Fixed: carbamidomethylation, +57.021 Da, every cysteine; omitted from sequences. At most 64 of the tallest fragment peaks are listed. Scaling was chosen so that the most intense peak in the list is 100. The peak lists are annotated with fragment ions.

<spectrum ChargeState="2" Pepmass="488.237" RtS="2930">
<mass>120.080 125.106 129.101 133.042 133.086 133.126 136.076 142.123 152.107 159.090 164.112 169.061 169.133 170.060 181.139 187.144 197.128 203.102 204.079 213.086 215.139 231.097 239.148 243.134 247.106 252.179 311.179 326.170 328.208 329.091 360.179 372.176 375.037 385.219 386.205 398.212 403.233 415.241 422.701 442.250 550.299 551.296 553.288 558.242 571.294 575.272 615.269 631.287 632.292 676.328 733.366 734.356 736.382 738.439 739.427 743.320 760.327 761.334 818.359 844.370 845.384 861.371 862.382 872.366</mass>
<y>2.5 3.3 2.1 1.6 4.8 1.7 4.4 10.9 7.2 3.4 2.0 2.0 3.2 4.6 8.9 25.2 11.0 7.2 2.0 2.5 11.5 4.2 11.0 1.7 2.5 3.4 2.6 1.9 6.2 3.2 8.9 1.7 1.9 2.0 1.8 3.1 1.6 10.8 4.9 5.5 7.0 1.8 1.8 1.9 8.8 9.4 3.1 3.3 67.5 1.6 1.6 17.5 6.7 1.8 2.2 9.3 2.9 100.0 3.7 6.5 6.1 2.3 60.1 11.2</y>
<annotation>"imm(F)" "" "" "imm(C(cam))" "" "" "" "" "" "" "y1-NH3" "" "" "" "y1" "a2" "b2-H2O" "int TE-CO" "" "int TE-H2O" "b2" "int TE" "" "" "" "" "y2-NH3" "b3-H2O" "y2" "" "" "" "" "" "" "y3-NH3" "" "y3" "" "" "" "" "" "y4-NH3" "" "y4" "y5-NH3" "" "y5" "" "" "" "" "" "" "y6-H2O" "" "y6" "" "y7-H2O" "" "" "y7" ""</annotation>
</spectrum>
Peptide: LTEGCSFR(+6.02) (confidence 0.99)
Mods: a heavy SILAC label on R8; Intensity explained: 67%; Bonds covered: 7 of 7; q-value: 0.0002; Precursor neutral mass: 974.459 Da

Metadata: This sample is of Homo sapiens origin. Sample details: strain: HEK293T; material: cells; extract: FLAG pull-down of PP7-tagged RNA. The digestion used trypsin. Fragmentation by HCD; spectra measured on Orbitrap Fusion.